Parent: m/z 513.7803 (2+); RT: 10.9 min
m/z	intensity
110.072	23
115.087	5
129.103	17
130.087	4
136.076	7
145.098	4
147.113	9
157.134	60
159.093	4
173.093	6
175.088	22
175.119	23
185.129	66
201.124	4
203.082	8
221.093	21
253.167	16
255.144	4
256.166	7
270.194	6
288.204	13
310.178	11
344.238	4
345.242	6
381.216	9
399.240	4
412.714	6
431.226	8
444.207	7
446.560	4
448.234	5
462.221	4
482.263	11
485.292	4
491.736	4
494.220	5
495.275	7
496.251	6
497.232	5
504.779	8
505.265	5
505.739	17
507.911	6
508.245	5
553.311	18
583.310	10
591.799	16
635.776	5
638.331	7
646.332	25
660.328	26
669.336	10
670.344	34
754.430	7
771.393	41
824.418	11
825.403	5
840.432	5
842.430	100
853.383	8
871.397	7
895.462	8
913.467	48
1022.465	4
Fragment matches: y1 = 147.113, y2 = 310.178, y3 = 381.216, y4 = 482.263, y5 = 583.310, y6 = 670.344, y7 = 771.393, y8 = 842.430, y9 = 913.467, b2 = 185.129, b3 = 256.166, y1-H2O = 129.103, y1-NH3 = 130.087, y8-H2O = 824.418, y8-NH3 = 825.403, y8-H2O++ = 412.714, y9-H2O = 895.462, y9-H2O++ = 448.234, a2 = 157.134, parent-H2O++ = 504.779, parent-NH3++ = 505.265, int. AT-CO = 145.098, int. AT = 173.093, immonium Y = 136.076
Matches:
* LAATSTTAYK 99%
Calculated monoisotopic mass: 1025.5393 Da | Backbone bonds with an ion: 9 of 9 | Protein's organism: Nitratidesulfovibrio vulgaris | Order not shown by the fragments: none

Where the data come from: The study covers Nitratidesulfovibrio vulgaris str. Hildenborough and Methanococcus maripaludis S2. The sample: material: whole cells; medium: CCMA medium, anaerobic, 37 °C; time: stationary phase. Proteolytic enzyme: trypsin. Acquisition: HCD on Orbitrap Exploris 480.